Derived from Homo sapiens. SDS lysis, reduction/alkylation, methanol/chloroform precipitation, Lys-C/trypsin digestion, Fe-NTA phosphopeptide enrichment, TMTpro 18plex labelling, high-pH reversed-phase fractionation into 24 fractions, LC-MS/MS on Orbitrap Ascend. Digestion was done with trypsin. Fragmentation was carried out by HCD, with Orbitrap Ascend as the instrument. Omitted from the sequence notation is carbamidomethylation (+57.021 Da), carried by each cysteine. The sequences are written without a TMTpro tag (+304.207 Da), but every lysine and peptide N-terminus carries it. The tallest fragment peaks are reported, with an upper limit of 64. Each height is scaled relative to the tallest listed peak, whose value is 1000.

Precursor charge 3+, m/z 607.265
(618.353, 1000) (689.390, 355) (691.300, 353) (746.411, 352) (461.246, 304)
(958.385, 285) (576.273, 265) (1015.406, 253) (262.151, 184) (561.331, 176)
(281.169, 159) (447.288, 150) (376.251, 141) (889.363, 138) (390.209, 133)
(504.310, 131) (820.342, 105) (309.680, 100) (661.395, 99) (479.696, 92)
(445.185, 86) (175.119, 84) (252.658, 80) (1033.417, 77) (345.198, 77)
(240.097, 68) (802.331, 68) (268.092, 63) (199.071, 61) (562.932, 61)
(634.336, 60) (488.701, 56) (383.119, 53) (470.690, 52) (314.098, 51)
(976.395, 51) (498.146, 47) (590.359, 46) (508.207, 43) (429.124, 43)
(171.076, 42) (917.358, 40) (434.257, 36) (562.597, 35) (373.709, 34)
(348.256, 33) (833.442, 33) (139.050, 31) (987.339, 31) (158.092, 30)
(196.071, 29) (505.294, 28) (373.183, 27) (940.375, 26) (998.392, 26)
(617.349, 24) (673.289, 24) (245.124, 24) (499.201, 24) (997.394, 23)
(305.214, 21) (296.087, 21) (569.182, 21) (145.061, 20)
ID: AAGGGAGSS[+79.9663]EDDAQSR, 99%
Modified residues: phosphorylation on S9; Chemical formula: C61[13C]7H112N21[15N]2O33P; Intensity explained: 69%; Bonds covered: 15 of 15; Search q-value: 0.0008; From protein: Golgi phosphoprotein 3 (GOLPH3, Q9H4A6); Measured neutral mass: 1818.773 Da; Order taken from the database: none
Assignments: [(175.119, "y1 +R"), (262.151, "y2 +S"), (390.209, "y3 +Q"), (461.246, "y4 +A"), (576.273, "y5 +D"), (691.300, "y6 +D"), (820.342, "y7 +E"), (987.339, "y8 +S[+79.9663]"), (376.251, "b1 +A"), (447.288, "b2 +A"), (504.310, "b3 +G"), (561.331, "b4 +G"), (618.353, "b5 +G"), (689.390, "b6 +A"), (746.411, "b7 +G"), (833.442, "b8 +S"), (158.092, "y1-NH3"), (245.124, "y2-NH3"), (373.183, "y3-NH3"), (673.289, "y6-H2O"), (802.331, "y7-H2O"), (889.363, "y8-H3PO4"), (445.185, "y8-H3PO4++"), (976.395, "y9-H3PO4"), (488.701, "y9-H3PO4++"), (1033.417, "y10-H3PO4"), (348.256, "a1"), (590.359, "a5"), (661.395, "a6"), (145.061, "GS internal"), (305.214, "whole tag")]